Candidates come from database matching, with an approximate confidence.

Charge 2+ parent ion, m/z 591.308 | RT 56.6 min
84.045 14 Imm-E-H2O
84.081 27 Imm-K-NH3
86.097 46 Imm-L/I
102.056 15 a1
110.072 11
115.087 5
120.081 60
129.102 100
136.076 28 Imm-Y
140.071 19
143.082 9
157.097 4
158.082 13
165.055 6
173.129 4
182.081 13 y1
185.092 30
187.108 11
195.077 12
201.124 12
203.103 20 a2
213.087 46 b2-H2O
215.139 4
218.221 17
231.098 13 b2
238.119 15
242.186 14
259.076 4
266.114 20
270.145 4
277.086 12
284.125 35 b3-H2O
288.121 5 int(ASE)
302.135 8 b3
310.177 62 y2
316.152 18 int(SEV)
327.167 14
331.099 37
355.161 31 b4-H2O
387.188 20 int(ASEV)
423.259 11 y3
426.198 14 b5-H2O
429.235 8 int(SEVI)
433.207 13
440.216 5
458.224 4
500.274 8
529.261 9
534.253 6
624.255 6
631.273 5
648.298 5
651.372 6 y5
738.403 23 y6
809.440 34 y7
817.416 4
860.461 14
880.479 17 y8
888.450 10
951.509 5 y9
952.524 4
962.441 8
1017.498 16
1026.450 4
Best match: ETAAASEVIKY, probability 0.99
Explained intensity: 48%; Cleavages seen: 8 of 10; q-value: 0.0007; Protein match: Ubiquitin-like-conjugating enzyme ATG10 (ATG10, Q9H0Y0)

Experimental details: Source organism: Homo sapiens. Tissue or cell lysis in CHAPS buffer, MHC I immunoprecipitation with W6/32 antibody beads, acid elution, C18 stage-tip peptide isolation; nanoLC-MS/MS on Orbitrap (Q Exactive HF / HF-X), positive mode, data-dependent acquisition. The sample: extract: MHC class I immunoprecipitated peptides. The spectra come from peptides that were not subjected to protease digestion.